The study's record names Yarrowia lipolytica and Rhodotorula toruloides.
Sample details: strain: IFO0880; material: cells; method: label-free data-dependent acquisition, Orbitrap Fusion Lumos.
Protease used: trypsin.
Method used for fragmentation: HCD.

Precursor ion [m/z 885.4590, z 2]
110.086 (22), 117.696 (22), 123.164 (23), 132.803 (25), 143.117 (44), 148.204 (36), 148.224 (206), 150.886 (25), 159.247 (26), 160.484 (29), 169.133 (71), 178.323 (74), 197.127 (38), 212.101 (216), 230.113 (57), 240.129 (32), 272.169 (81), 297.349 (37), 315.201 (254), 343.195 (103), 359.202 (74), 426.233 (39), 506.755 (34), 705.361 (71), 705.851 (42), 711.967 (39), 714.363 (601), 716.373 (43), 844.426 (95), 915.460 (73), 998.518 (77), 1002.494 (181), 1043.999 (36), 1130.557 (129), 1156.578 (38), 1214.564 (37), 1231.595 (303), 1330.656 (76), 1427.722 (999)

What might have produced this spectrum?
ATGIPVTQSAQQQTSPR
P(correct): 99%
Other possibilities: n/a

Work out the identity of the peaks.
internal-PV-CO = 169.133; internal-PV = 197.127; b3-H2O = 212.101; b3 = 230.113; y2 = 272.169; a4 = 315.201; b4 = 343.195; y3 = 359.202; internal-PVTQ = 426.233; y13-H2O++ = 705.361; y13-NH3++ = 705.851; y13++ = 714.363; y6 = 716.373; y7 = 844.426; y8 = 915.460; y9 = 1002.494; y10 = 1130.557; y11-NH3 = 1214.564; y11 = 1231.595; y12 = 1330.656; y13 = 1427.722

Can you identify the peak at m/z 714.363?
m/z 714.363 = y13++; the last 13 residues (PVTQSAQQQTSPR), charge 2+.

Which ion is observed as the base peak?
Ion y13 is the peak at m/z 1427.722: the last 13 residues (PVTQSAQQQTSPR), charge 1+.

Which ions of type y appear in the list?
y2, y3, y6, y7, y8, y9, y10, y11, y12 and y13.

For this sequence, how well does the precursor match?
Expected m/z 885.4607; deviation -1.9 ppm.